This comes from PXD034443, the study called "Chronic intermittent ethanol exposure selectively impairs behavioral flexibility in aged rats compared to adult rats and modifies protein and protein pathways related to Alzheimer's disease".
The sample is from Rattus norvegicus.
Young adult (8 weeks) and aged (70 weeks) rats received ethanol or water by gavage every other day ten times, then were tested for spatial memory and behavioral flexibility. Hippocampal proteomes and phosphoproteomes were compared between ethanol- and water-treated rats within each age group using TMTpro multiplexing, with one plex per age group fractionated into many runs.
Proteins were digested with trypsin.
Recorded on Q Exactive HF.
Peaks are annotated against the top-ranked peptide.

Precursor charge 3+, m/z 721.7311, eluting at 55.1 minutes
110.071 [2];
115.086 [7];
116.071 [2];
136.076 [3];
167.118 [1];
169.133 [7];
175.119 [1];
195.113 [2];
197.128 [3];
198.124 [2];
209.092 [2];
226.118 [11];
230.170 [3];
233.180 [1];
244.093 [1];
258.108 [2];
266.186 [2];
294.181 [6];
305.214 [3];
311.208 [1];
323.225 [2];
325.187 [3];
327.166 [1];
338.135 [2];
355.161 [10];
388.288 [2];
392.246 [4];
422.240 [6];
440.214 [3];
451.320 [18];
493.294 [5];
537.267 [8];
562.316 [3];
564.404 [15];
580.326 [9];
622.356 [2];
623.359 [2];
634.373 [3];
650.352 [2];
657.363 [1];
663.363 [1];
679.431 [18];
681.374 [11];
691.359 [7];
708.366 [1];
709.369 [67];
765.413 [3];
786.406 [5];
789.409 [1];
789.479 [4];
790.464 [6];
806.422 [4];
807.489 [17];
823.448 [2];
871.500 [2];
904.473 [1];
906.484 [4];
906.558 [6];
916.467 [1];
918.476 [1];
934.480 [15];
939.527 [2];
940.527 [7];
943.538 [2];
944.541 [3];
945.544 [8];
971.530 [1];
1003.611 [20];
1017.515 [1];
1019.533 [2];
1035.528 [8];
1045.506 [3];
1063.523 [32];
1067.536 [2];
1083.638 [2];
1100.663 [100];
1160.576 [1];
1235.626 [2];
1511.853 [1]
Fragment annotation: 451.320 y1 +K[TMTpro] | 564.404 y2 +L | 679.431 y3 +D | 807.489 y4 +Q | 906.558 y5 +V | 1003.611 y6 +P | 1100.663 y7 +P | 392.246 b1 +[TMTpro]-S | 493.294 b2 +T | 580.326 b3 +S | 709.369 b4 +E | 806.422 b5 +P | 934.480 b6 +Q | 1063.523 b7 +E | 1160.576 b8 +P | 789.479 y4-H2O | 790.464 y4-NH3 | 1083.638 y7-NH3 | 562.316 b3-H2O | 691.359 b4-H2O | 916.467 b6-H2O | 1045.506 b7-H2O | 681.374 a4 | 906.484 a6 | 1035.528 a7 | 167.118 internal PP-CO | 169.133 internal PV-CO | 195.113 internal PP | 197.128 internal PV | 198.124 internal PQ-CO | 226.118 internal PQ | 244.093 internal QD | 258.108 internal QE | 294.181 internal PPV | 325.187 internal PVQ | 355.161 internal EPQ | 422.240 internal PPVQ | 440.214 internal PVQD | 537.267 internal PPVQD | 650.352 internal PPVQDL | 305.214 cleaved tag
Best hit: [TMTpro]-STSEPQEPPVQDLK[TMTpro], probability 99%
Modified residues: a TMTpro tag on the N-terminus and a TMTpro tag on K14
Elemental formula: C82[13C]14H157N19[15N]4O32
Calculated monoisotopic mass: 2162.1716 Da
Matched intensity: 84%
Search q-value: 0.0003
Precursor neutral mass: 2162.171 Da
Order not fixed by the main ion series: none